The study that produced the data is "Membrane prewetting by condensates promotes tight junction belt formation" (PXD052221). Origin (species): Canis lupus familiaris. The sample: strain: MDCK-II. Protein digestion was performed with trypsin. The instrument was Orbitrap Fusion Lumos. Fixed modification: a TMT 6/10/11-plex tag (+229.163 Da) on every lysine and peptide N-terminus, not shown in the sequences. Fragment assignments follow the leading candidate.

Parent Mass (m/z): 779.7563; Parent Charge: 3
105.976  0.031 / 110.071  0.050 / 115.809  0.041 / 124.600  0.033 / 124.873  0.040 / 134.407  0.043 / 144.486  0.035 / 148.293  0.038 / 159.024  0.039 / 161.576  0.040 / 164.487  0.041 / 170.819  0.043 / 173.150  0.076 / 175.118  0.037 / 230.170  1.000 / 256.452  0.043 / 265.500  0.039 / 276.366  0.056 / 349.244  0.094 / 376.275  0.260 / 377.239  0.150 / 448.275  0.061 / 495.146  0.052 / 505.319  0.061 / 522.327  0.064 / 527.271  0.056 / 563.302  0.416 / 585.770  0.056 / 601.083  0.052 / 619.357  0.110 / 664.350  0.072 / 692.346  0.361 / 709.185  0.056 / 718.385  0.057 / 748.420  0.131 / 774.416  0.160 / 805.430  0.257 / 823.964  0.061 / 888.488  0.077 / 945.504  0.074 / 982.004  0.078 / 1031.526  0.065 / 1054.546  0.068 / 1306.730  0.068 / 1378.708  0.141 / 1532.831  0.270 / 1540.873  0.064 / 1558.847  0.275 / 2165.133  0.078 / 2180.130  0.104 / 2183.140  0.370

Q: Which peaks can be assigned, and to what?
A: intact tag (230.170) | a1 (349.244) | y1 (376.275) | b1 (377.239) | b2 (448.275) | y2 (505.319) | b3 (563.302) | y3 (619.357) | a4 (664.350) | b4 (692.346) | y8(2+) (718.385) | b5 (805.430) | y12(2+) (945.504) | b7 (1031.526) | y7 (1306.730) | y9 (1532.831)

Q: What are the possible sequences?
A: FADELPESNKENEK (firm)

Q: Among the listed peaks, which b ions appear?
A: b1, b2, b3, b4, b5 and b7.

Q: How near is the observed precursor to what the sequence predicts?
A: The calculated value is m/z 779.7562, and the resulting error is +0.1 ppm.

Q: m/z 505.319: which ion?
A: The peak at m/z 505.319 is assigned to y2, which represents the last 2 residues (EK), charge 1+.

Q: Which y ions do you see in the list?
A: y1, y2, y3, y7, y8, y9 and y12.